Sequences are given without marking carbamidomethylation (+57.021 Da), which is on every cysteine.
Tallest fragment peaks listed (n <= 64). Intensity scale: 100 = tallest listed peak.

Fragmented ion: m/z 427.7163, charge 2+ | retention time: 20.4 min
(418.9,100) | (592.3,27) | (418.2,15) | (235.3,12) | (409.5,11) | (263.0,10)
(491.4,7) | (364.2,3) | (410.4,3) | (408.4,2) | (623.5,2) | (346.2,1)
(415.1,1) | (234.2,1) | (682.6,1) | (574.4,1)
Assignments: {"234.2": "y2", "491.4": "y5", "592.3": "y6", "263.0": "b2", "364.2": "b3", "346.2": "b3-18", "235.3": "a2", "418.9": "precursor-18^2"}
Sequence: DFTGTVSK, probability 0.90
Molecular formula: C37H59N9O14; Theoretical neutral mass: 853.4181 Da; Intensity explained: 82%; Residues the ladder does not order: D1-F2, G4-V6, S7-K8

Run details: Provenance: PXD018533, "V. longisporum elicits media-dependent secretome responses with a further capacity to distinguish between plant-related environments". Organism: Verticillium longisporum. Recorded for this sample: strain: Vl43; material: culture supernatant (exoproteome); medium: simulated xylem medium; time: 4 days in test medium after 4 days pre-culture. Peptides were produced with trypsin as the protease. The fragmentation method was CID, and the measurements were made on LTQ Orbitrap Velos. Fragment masses are of low resolution, good to about 0.5 m/z.